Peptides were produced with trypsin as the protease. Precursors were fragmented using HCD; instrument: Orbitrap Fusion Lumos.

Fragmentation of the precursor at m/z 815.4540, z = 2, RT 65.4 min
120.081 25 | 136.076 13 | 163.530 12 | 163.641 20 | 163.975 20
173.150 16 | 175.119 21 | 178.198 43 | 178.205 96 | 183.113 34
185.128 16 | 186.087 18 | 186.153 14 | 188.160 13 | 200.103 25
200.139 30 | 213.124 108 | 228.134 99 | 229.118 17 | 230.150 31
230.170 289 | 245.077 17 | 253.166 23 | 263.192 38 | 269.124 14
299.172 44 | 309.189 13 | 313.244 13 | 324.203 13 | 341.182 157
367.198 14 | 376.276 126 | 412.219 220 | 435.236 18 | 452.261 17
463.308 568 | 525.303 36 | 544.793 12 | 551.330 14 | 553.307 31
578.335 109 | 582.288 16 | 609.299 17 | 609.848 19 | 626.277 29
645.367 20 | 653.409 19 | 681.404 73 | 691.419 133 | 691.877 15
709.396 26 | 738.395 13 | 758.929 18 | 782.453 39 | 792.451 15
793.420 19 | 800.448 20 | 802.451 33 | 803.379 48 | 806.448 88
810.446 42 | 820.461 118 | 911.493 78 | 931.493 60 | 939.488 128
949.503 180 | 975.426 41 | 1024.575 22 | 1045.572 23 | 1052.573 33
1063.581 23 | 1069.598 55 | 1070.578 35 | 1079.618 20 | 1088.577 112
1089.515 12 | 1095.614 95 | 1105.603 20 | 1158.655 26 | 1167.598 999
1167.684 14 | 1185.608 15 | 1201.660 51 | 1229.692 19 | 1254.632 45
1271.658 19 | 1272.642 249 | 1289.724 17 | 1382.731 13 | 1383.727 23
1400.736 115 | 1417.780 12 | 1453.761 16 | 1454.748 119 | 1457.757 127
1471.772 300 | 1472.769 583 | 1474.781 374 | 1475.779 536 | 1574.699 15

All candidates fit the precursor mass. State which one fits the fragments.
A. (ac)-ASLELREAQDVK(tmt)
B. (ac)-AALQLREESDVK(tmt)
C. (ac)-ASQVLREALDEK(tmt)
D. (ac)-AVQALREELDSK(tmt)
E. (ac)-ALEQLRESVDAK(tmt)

Select D ((ac)-AVQALREELDSK(tmt)). Matches among the b and y ions: 3 for A, 4 for B, 3 for C, 24 for D and 3 for E.

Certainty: 99%
Marked peaks: 185.13 = a(2); 200.10 = internal QA; 200.14 = internal VQ-CO; 213.12 = b(2); 228.13 = internal VQ; 229.12 = internal LD; 230.17 = intact tag; 299.17 = internal VQA; 341.18 = b(3); 376.28 = y(1); 412.22 = b(4); 463.31 = y(2); 525.30 = b(5); 544.79 = y(7)-NH3²⁺; 553.31 = y(7)²⁺; 578.34 = y(3); 609.85 = y(8)²⁺; 645.37 = y(9)²⁺; 653.41 = a(6); 681.40 = b(6); 691.42 = y(4); 709.40 = y(10)²⁺; 758.93 = y(11)²⁺; 782.45 = a(7); 793.42 = b(7)-NH3; 802.45 = y(5)-H2O; 806.45 = precursor-H2O²⁺; 810.45 = b(7); 820.46 = y(5); 911.49 = a(8); 931.49 = y(6)-H2O; 939.49 = b(8); 949.50 = y(6); 1024.58 = a(9); 1052.57 = b(9); 1088.58 = y(7)-NH3; 1105.60 = y(7); 1167.60 = b(10); 1201.66 = y(8)-NH3; 1254.63 = b(11); 1289.72 = y(9); 1417.78 = y(10)